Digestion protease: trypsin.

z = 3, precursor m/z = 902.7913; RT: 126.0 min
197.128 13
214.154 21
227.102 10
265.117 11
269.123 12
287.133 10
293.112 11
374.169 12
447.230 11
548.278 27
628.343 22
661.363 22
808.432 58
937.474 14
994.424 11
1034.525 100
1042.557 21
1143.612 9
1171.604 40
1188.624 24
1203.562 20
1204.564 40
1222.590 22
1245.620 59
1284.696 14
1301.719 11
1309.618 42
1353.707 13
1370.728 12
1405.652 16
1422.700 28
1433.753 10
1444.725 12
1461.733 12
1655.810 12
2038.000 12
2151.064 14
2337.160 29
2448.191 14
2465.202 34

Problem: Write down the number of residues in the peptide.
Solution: Its length is 23 residues.

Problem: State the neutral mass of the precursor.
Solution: (m/z − 1.00728) × 3 = 2705.352 Da.

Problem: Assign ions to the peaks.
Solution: {"y(5)": 447.23, "y(6) +T": 548.28, "y(7) +I": 661.36, "y(8) +F": 808.43, "y(9) +E": 937.47, "y(10) +P": 1034.53, "y(12) +PN": 1245.62, "y(13) +C[Carbamidomethyl]": 1405.65, "y(18)": 2038.00, "y(19) +L": 2151.06, "y(20) +W": 2337.16, "y(21) +Q": 2465.20, "b(9)": 1188.62, "b(10) +I": 1301.72, "b(11) +C[Carbamidomethyl]": 1461.73, "y(21)-NH3": 2448.19, "b(8)-NH3": 1042.56, "b(9)-NH3": 1171.60, "b(10)-NH3": 1284.70, "b(11)-NH3": 1444.73, "b(13)-NH3": 1655.81, "a(2)": 214.15, "a(11)": 1433.75, "internal PE": 227.10, "internal TGGA": 287.13, "internal PEF": 374.17}

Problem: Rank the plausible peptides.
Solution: QIQWLRPHEIC[Carbamidomethyl]PNPEFITGGASR, probability 0.99

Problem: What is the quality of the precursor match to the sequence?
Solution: The calculated m/z is 902.7905, so the error is +0.9 ppm.

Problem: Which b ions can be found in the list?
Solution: b9, b10 and b11.

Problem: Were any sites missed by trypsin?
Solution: No site was missed.

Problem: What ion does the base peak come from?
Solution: m/z 1034.525 is labelled y(10), which refers to the last 10 residues (PEFITGGASR), charge 1+.